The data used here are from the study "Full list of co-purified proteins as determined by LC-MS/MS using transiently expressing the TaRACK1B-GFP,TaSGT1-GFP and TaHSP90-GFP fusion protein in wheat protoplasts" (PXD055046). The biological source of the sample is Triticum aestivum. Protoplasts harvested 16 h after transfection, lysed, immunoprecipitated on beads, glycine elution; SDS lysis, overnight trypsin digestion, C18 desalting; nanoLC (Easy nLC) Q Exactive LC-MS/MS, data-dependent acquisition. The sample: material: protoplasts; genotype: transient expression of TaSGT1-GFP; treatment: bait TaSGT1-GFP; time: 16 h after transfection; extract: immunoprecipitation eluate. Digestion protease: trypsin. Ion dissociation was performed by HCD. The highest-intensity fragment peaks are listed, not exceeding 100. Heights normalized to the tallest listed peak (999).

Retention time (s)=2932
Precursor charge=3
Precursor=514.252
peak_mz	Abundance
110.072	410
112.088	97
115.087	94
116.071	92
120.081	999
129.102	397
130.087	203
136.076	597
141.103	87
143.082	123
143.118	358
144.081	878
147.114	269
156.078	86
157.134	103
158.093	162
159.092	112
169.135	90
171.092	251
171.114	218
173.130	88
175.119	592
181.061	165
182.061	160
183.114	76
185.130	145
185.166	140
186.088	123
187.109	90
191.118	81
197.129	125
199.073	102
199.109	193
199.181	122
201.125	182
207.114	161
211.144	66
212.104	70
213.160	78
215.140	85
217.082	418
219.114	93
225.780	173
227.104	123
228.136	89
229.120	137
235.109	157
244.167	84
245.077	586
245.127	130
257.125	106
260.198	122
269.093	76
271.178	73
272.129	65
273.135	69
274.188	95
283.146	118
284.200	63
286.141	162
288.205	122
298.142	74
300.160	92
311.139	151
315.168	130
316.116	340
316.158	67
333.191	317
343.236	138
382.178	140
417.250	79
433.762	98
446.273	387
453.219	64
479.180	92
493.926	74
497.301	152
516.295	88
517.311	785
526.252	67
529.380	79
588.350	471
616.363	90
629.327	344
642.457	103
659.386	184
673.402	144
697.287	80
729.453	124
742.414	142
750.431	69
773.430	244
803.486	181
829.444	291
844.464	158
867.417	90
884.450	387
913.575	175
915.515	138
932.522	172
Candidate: DEAYFAANAAALASR
Probability correct: 0.99
PTMs: none | Formula: C67H101N19O23 | Calculated mass: 1539.7318 Da | Explained intensity: 38% | Cleavages seen: 12 of 14 | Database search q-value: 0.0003 | Neutral mass: 1539.734 Da | Residues the ladder does not order: D1-E2, A13-S14
Labelled peaks: 112.088 (imm R-NH3); 120.081 (imm F); 136.076 (imm Y); 158.093 (y1-NH3+); 175.119 (y1+); 217.082 (a2+); 245.077 (b2+); 245.127 (y2-NH3+); 257.125 (internal AAN); 316.116 (b3+); 316.158 (y3-NH3+); 333.191 (y3+); 382.178 (internal AYF); 446.273 (y4+); 479.180 (b4+); 517.311 (y5+); 588.350 (y6+); 659.386 (y7+); 697.287 (b6+); 773.430 (y8+); 844.464 (y9+); 915.515 (y10+)